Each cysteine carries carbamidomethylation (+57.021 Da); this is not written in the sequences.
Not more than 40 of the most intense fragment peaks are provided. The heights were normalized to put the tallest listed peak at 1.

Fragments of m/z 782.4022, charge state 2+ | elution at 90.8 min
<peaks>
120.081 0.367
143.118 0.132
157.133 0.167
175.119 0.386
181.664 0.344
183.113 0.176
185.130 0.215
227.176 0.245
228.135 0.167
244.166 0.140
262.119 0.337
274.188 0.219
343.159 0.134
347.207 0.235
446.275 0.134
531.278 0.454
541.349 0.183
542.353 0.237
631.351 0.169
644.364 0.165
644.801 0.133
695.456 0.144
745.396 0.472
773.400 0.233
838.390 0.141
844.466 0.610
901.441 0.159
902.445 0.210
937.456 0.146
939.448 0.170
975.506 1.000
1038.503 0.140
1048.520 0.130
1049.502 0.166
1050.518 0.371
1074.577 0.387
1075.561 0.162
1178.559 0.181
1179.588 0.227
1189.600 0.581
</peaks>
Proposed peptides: {"FGGLDVMVNNAGITR": "99%"}
Modifications: none | Intensity explained: 48% | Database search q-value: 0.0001 | From protein: Uncharacterized oxidoreductase Rv1350 (fabG2, P9WGR9) | Residues: 81-95 | Species: Mycobacterium tuberculosis
Ion assignments: 175.119 -> y1 | 446.275 -> y4 | 631.351 -> y6 | 745.396 -> y7 | 844.466 -> y8 | 975.506 -> y9 | 1074.577 -> y10 | 1189.600 -> y11 | 262.119 -> b3 | 773.400 -> precursor-H2O 2+ | 228.135 -> int GGL | 343.159 -> int GGLD | 120.081 -> F immonium

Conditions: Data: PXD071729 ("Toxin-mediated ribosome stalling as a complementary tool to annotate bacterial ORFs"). Organism(s): Mycobacterium tuberculosis H37Rv. The proteins were cleaved with trypsin. Instrument: Orbitrap Eclipse.